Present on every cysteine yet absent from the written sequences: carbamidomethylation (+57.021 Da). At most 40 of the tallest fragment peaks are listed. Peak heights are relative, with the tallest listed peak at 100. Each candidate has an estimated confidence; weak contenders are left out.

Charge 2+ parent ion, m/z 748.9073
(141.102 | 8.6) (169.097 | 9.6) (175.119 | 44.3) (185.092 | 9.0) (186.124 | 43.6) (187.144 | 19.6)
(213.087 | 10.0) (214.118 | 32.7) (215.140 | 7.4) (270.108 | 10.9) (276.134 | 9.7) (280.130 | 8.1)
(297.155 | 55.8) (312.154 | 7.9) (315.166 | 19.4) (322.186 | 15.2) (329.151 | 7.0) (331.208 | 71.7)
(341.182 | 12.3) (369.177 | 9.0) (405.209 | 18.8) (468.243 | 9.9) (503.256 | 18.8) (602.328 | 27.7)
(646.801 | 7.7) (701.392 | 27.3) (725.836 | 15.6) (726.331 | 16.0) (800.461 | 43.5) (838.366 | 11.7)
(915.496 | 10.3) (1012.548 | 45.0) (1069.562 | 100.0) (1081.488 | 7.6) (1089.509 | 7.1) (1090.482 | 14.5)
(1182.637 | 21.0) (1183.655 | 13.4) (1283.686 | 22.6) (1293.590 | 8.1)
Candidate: NVTIGPDVVVGDGVR [high]
Modified residues: none; Chemical formula: C64H109N19O22; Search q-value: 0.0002; Peptide ends: one end was not made by the enzyme; Order not fixed by the main ion series: N1-V2, G11-D12, G13-V14
Marked peaks:
(141.102 | 8.6) [none] (169.097 | 9.6) [none] (175.119 | 44.3) [y1] (185.092 | 9.0) [internal PD-CO] (186.124 | 43.6) [a2] (187.144 | 19.6) [internal TI-CO]
(213.087 | 10.0) [internal PD] (214.118 | 32.7) [b2] (215.140 | 7.4) [internal TI] (270.108 | 10.9) [internal GPD] (276.134 | 9.7) [none] (280.130 | 8.1) [none]
(297.155 | 55.8) [b3-H2O] (312.154 | 7.9) [internal PDV] (315.166 | 19.4) [b3] (322.186 | 15.2) [none] (329.151 | 7.0) [none] (331.208 | 71.7) [y3]
(341.182 | 12.3) [none] (369.177 | 9.0) [internal GPDV] (405.209 | 18.8) [none] (468.243 | 9.9) [b5-NH3] (503.256 | 18.8) [y5] (602.328 | 27.7) [y6]
(646.801 | 7.7) [none] (701.392 | 27.3) [y7] (725.836 | 15.6) [none] (726.331 | 16.0) [none] (800.461 | 43.5) [y8] (838.366 | 11.7) [none]
(915.496 | 10.3) [y9] (1012.548 | 45.0) [y10] (1069.562 | 100.0) [y11] (1081.488 | 7.6) [none] (1089.509 | 7.1) [none] (1090.482 | 14.5) [none]
(1182.637 | 21.0) [y12] (1183.655 | 13.4) [none] (1283.686 | 22.6) [y13] (1293.590 | 8.1) [none]

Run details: The sample material stems from Madurella mycetomatis. Enzymatic digestion was performed using trypsin. Instrument used: Q Exactive. Fragmentation used: HCD.